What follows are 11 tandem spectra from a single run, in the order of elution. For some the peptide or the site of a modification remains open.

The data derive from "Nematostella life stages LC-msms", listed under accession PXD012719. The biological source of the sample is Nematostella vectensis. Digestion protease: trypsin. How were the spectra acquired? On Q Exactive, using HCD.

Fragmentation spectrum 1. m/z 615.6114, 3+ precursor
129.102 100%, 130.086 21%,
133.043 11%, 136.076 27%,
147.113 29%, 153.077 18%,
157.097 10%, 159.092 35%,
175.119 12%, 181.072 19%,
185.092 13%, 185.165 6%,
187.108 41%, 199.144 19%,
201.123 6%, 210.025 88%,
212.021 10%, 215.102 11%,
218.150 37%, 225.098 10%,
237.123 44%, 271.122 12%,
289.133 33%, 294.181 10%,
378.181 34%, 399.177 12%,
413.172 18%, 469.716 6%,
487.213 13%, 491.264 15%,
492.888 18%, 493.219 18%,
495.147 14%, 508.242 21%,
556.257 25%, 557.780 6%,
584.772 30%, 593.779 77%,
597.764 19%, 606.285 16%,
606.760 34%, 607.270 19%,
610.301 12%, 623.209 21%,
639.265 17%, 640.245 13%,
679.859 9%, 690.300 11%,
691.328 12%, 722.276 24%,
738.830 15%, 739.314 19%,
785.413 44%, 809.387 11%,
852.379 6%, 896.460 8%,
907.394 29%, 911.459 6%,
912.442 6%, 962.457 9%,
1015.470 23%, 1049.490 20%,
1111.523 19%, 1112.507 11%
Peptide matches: {"SNHYHWLSETGQEEK": 0.80, "other": 0.20}
Fragment ions:
147.11,y1+
691.33,y6+
907.39,y8+
639.27,b5+
413.17,b6++
469.72,b7++
129.10,y1-H2O+
130.09,y1-NH3+
136.08,Imm-Y
159.09,Imm-W

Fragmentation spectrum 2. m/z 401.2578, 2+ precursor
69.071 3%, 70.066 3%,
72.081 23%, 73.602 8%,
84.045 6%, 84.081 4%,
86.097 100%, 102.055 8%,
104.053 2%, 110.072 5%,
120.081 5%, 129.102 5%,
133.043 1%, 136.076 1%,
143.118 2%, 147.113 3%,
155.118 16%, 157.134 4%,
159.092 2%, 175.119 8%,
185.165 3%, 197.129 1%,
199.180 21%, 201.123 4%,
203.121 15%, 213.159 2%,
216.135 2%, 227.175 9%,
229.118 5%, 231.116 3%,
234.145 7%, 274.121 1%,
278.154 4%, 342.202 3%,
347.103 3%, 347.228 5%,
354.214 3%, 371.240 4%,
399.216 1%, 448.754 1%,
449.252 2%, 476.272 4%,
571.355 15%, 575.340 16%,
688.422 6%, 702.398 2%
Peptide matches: {"ILVELSK": 0.90}
Share of listed intensity explained: 67%; Order not shown by the fragments: none
Fragment ions:
147.11,y1+
234.15,y2+
347.23,y3+
476.27,y4+
575.34,y5+
688.42,y6+
227.18,b2+
129.10,y1-H2O+
216.14,y2-H2O+
199.18,a2+
185.17,LV-CO internal
201.12,LS internal
213.16,LV internal
229.12,VE internal
342.20,LVE internal
72.08,Imm-V
84.05,Imm-E-H2O
84.08,Imm-K-NH3
86.10,Imm-L/I
102.06,Imm-E

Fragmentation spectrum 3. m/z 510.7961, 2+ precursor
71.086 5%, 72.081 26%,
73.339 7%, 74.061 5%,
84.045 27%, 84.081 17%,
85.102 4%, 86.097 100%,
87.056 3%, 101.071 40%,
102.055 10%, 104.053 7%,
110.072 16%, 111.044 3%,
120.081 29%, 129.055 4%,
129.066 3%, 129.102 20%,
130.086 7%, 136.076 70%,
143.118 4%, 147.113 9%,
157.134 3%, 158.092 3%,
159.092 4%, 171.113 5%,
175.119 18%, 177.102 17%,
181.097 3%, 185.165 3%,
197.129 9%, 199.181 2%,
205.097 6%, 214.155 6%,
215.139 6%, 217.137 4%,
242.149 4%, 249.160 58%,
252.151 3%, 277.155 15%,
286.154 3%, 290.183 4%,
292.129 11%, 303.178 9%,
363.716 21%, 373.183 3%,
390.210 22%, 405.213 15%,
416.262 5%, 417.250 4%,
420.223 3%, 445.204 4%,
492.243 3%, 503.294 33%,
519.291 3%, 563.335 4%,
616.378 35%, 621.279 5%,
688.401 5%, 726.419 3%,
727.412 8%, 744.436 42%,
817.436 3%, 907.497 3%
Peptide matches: {"QIYLEARK": 0.20, "QIYIEARK": 0.05, "other": 0.75}
Fragment ions for the leading candidate:
147.11,y1+
503.29,y4+
252.15,y4++
616.38,y5+
242.15,b2+
405.21,b3+
129.10,y1-H2O+
130.09,y1-NH3+
101.07,a1+
214.16,a2+
84.05,Imm-E-H2O
84.08,Imm-K-NH3
86.10,Imm-L/I
102.06,Imm-E
136.08,Imm-Y

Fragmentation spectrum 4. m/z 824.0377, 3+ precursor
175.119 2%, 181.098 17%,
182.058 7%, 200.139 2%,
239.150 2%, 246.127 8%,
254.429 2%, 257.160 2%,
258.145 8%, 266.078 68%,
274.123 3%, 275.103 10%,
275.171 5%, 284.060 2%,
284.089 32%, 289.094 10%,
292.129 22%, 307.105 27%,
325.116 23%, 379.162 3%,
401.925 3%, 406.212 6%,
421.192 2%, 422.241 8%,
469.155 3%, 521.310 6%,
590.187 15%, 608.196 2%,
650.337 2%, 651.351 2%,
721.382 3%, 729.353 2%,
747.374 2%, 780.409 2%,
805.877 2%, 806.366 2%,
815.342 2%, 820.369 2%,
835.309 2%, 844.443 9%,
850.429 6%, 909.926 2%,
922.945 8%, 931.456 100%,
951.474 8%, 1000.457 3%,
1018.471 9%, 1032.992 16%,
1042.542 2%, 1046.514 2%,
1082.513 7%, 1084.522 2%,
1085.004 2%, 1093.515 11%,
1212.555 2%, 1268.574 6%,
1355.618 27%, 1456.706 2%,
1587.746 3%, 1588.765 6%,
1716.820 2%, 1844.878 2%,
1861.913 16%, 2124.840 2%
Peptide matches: no peptide assigned

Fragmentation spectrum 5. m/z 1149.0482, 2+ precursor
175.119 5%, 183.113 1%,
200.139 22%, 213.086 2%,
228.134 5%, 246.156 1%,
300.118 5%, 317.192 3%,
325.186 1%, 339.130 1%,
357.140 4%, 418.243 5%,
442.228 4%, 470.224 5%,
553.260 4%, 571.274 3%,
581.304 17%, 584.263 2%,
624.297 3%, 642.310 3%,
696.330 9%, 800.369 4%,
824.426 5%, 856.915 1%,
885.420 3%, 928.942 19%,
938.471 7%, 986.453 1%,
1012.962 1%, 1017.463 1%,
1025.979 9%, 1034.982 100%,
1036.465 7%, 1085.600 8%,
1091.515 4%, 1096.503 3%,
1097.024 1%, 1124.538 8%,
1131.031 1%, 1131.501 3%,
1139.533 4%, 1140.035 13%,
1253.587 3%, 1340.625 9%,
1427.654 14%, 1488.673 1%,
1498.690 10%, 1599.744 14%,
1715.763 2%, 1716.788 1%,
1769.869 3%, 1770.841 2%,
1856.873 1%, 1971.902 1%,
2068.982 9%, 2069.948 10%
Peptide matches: not identified

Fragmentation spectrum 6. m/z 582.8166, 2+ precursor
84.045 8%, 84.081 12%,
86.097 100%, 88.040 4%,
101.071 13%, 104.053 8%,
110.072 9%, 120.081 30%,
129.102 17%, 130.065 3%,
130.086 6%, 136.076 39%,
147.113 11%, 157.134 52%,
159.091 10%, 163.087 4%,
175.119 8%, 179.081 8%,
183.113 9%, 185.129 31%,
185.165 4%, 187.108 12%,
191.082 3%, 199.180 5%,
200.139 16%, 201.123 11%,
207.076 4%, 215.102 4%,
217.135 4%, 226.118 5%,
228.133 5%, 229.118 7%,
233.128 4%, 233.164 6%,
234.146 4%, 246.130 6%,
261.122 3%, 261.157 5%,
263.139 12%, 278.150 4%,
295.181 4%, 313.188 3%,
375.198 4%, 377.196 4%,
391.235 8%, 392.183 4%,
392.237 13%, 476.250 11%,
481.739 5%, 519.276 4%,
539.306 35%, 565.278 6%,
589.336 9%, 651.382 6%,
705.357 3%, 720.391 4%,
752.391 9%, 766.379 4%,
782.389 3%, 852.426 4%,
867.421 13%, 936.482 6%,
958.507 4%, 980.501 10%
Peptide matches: unknown

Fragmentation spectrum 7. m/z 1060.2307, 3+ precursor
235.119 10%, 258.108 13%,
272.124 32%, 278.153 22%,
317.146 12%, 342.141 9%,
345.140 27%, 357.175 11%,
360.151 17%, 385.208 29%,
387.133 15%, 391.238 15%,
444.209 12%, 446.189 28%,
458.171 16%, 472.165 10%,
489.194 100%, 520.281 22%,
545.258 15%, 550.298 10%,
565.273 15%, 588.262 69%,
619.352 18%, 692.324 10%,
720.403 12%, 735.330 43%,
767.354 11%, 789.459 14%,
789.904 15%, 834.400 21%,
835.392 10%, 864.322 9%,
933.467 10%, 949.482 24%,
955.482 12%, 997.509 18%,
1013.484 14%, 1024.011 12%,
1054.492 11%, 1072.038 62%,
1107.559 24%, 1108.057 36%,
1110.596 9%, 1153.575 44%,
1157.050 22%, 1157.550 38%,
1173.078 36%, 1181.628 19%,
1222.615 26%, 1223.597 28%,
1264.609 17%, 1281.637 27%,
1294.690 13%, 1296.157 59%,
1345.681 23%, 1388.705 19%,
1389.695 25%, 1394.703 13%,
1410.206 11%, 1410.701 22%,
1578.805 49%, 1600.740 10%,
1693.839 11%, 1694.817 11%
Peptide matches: unidentified

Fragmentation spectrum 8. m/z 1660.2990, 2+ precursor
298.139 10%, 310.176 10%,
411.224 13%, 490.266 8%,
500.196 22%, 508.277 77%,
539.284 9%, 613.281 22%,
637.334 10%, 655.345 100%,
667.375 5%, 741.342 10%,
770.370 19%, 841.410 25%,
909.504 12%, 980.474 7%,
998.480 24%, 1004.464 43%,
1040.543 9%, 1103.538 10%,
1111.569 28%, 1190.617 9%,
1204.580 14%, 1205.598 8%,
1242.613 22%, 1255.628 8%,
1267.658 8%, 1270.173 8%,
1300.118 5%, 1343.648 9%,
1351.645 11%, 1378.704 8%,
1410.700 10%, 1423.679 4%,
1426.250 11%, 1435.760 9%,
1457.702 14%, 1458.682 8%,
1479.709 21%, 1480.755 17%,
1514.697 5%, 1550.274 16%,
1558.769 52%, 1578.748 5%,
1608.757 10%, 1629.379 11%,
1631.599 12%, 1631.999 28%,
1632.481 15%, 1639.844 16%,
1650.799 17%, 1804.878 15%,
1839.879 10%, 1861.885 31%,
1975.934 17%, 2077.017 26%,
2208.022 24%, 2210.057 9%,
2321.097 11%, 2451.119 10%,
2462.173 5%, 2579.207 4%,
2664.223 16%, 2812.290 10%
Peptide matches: none found

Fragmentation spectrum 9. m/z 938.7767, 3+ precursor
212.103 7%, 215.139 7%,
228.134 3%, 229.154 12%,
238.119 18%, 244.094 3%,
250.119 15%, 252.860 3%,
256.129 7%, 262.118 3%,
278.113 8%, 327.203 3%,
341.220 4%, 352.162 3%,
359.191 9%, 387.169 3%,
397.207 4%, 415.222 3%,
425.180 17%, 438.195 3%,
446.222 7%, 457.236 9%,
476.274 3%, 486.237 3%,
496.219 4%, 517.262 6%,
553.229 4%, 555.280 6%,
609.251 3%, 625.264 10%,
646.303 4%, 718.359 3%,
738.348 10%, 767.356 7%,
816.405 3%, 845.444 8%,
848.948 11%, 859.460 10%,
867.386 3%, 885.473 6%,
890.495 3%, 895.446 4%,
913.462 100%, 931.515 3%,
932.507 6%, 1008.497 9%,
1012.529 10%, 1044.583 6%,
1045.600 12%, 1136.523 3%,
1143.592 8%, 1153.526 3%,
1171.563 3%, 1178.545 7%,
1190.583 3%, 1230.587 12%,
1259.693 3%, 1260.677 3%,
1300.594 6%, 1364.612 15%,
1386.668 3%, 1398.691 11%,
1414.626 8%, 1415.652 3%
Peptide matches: unidentified

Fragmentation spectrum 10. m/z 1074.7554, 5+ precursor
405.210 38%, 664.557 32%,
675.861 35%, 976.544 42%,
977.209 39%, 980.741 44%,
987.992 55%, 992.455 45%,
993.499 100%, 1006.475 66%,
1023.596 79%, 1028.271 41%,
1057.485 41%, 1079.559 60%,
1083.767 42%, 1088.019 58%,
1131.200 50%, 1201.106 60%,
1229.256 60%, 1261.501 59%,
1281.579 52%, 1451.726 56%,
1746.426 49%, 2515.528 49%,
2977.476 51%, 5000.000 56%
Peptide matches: not identified

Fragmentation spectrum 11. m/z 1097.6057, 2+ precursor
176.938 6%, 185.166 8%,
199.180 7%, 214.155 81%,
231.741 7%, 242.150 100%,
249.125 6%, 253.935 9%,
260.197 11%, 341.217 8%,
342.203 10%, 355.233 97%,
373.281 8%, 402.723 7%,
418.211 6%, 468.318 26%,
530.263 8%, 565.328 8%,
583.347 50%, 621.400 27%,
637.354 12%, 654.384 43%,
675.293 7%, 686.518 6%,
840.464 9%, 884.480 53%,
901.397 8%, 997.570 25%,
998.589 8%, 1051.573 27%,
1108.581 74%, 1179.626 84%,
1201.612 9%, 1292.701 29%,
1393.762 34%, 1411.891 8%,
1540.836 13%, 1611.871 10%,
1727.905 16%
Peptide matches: no peptide assigned